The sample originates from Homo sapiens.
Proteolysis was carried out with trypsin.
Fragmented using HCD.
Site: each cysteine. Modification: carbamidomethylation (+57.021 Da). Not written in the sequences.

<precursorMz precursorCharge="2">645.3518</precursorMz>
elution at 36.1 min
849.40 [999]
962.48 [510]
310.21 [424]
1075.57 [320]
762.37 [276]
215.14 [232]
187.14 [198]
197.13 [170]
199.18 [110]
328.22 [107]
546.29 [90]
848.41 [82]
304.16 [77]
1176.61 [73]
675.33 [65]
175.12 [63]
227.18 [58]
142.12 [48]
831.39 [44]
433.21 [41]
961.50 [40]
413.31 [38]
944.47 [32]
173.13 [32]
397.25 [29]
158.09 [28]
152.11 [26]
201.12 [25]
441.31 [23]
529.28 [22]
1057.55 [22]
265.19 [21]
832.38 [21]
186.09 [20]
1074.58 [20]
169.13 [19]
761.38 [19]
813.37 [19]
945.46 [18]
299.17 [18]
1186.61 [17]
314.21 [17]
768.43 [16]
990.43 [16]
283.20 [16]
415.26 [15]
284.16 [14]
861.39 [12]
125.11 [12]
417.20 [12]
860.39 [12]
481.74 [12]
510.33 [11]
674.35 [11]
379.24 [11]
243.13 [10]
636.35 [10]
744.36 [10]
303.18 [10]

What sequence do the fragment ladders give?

Precursor: m/z 645.3518; charge: 2+; neutral mass: 1288.689 Da.

For the y series, read from the C-terminus and start from water plus a proton (19.018):
y1 175.12: +156.10 = R
y2 304.16: +129.04 = possibly E
y3 433.21: +129.05 = E
y4 546.29: +113.08 = L/I
y5 675.33: +129.04 = E
y6 762.37: +87.04 = S
y7 849.40: +87.03 = S
y8 962.48: +113.08 = L/I
y9 1075.57: +113.09 = L/I
y10 1176.61: +101.04 = T
Gap from the last y ion to MH+: 113.09 = L/I

b series (read from the N-terminus; start 1.007, a proton):
b2 215.14: +214.13 = perhaps L/I + T (order unknown)
b3 328.22: +113.08 = L/I
b4 441.31: +113.09 = L/I

These singly charged ions give only part of the sequence: LTLLSSELE[129.04 Da]R. L is written for L/I.

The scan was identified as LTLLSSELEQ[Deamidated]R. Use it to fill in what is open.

129.04 = Q[Deamidated] (calculated 129.043)
Whole peptide: calculated 1288.687 Da, measured 1288.689.

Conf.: high
Peak identities:
ion	m/z
y1-NH3	158.09
int(LS-CO)	173.13
y1	175.12
a2	187.14
b2-H2O	197.13
int(LL-CO)	199.18
int(LS)	201.12
b2	215.14
int(LL)	227.18
int(EL)	243.13
y2	304.16
b3-H2O	310.21
int(LLS)	314.21
b3	328.22
a4	413.31
int(TLLS)	415.26
int(LSSE)	417.20
y3	433.21
b4	441.31
y8 2+	481.74
b5-H2O	510.33
y9-H2O 2+	529.28
y4	546.29
precursor-H2O 2+	636.35
y5	675.33
y6-H2O	744.36
y6	762.37
y7-H2O	831.39
y7-NH3	832.38
y7	849.40
y8-H2O	944.47
y8-NH3	945.46
y8	962.48
y9-H2O	1057.55
y9	1075.57
y10	1176.61